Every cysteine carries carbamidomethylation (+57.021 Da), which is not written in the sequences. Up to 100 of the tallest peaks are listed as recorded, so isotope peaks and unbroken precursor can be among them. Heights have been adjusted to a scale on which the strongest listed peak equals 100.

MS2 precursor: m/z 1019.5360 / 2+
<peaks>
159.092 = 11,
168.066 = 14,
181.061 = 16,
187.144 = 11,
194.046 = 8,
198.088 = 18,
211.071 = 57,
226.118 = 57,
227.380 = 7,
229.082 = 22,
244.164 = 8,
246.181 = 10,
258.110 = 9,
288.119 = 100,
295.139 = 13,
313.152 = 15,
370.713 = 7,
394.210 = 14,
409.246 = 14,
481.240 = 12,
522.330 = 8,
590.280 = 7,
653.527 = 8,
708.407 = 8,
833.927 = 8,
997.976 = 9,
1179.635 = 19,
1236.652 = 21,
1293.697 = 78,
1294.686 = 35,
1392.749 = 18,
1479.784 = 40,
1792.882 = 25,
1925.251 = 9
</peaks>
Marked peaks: 246.181 y2, 409.246 y3, 522.330 y4, 708.407 y5, 1179.635 y10, 1236.652 y11, 1293.697 y12, 1392.749 y13, 1479.784 y14, 1792.882 b17, 295.139 int(SPQ-H2O), 313.152 int(SPQ), 159.092 Imm-W
Possible peptides:
1. VFSPQSVGGPSSSLWLYVK (0.99)
Molecular formula: C96H144N22O27
Intensity explained: 39%
Bonds covered: 9 of 18
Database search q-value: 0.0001
Organism: Nitrososphaera viennensis
Measured neutral mass: 2037.057 Da

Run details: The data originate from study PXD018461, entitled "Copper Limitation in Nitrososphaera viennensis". The specimen is from Nitrososphaera viennensis EN76. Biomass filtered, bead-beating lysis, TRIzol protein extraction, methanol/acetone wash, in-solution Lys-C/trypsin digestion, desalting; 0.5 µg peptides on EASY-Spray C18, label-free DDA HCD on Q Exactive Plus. Conditions of this sample: strain: EN76; material: cells; treatment: copper limitation (TETA chelator); time: 13 days; extract: TRIzol protein extract. The enzyme used for digestion was trypsin. Measured on Q Exactive Plus. Multiply charged fragments may be listed at their singly charged m/z, since the data were charge-deconvoluted.